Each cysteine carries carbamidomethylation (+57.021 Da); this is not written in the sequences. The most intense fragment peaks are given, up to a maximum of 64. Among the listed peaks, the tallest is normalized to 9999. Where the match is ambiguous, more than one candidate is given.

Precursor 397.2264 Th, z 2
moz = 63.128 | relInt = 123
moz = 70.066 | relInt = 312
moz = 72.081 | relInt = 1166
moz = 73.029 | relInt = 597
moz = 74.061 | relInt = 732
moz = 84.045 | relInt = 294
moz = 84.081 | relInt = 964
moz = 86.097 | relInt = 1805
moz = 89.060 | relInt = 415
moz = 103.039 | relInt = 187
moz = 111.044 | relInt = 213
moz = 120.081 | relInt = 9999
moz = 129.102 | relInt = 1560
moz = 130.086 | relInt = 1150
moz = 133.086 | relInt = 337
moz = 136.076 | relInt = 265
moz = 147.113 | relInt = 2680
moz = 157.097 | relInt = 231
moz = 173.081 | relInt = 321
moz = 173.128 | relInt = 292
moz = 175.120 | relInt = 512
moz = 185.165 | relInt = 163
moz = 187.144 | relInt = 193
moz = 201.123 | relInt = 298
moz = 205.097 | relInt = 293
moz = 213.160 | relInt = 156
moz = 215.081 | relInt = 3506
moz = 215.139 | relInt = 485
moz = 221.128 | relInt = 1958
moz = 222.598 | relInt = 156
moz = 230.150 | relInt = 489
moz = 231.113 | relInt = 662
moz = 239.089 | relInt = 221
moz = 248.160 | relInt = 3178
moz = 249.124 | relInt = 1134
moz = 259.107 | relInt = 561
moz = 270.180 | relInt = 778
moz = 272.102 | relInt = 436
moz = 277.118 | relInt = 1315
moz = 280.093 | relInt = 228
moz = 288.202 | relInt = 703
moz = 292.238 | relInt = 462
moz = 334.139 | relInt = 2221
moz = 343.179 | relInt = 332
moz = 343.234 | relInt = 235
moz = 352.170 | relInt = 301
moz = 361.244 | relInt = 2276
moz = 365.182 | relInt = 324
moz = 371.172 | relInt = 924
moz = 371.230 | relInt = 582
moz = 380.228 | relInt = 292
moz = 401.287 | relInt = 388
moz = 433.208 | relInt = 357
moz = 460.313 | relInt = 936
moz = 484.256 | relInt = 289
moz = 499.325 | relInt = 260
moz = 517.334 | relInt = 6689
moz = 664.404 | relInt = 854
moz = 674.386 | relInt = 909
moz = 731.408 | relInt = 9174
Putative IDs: {"(fo)-TFGVLTK": "likely, 75%", "T(fo)FGVLTK": "long shot, 10%"}
The doubt is over which residue is modified.
Annotation (first sequence): immonium V at 72.081; immonium T at 74.061; immonium K-NH3 at 84.081; immonium L/I at 86.097; immonium F at 120.081; y1-H2O at 129.102; y1-NH3 at 130.086; y1 at 147.113; int GV at 157.097; int VL-CO at 185.165; int LT-CO at 187.144; int FG at 205.097; int VL at 213.160; int LT at 215.139; y2-H2O at 230.150; y2 at 248.160; a2 at 249.124; b2-H2O at 259.107; int GVL at 270.180; b2 at 277.118; b3 at 334.139; y3-H2O at 343.234; y3 at 361.244; int GVLT at 371.230; b4 at 433.208; y4 at 460.313; y5-H2O at 499.325; y5 at 517.334; y6 at 664.404

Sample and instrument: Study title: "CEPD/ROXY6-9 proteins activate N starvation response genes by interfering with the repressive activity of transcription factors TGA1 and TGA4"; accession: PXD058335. Taxonomy: Arabidopsis thaliana. The sample: strain: Col-0; material: root; treatment: biotin 150 µM, 1 h; extract: streptavidin pull-down of biotinylated proteins. Digestion enzyme: trypsin. Which instrument? Q Exactive HF. Where isotope peaks gave a fragment's charge, it was converted to its singly charged m/z.